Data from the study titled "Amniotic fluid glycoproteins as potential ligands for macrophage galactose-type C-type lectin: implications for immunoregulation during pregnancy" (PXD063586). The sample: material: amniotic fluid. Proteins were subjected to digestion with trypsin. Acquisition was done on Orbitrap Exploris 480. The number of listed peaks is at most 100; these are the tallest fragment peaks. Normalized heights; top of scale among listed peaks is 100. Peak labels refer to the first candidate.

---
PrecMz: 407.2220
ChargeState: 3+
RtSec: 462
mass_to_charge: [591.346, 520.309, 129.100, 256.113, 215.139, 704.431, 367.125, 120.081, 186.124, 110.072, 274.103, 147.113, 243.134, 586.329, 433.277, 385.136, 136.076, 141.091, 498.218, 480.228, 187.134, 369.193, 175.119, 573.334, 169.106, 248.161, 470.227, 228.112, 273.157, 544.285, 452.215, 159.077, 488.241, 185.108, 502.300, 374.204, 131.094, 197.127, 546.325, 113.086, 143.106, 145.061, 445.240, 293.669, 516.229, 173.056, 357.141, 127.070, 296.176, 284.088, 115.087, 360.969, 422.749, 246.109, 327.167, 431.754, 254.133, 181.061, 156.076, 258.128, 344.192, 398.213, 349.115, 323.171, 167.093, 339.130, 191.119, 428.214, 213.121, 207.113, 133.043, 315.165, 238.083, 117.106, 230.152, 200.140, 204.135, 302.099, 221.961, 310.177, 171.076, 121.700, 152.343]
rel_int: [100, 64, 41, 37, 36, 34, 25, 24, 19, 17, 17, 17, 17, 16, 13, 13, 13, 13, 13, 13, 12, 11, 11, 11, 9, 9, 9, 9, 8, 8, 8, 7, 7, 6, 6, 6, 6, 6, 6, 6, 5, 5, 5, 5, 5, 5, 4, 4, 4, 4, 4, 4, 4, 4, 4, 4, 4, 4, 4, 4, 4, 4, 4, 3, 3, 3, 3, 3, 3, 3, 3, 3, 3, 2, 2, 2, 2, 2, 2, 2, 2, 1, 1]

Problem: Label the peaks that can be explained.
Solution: 147.11 [y(1)]; 248.16 [y(2)]; 433.28 [y(3)]; 520.31 [y(4)]; 591.35 [y(5)]; 296.18 [y(5)²⁺]; 704.43 [y(6)]; 431.75 [y(8)²⁺]; 243.13 [b(2)]; 516.23 [b(5)]; 230.15 [y(2)-H2O]; 502.30 [y(4)-H2O]; 573.33 [y(5)-H2O]; 422.75 [y(8)-H2O²⁺]; 498.22 [b(5)-H2O]; 215.14 [a(2)]; 274.10 [int. DGT]; 284.09 [int. EDG-H2O]; 302.10 [int. EDG]; 344.19 [int. ASK(cam)]; 374.20 [int. SK(cam)T]; 445.24 [int. ASK(cam)T]

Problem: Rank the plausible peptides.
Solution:
  IEDGTLASK(cam)TK [good, 90%]

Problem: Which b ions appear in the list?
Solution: b2 and b5.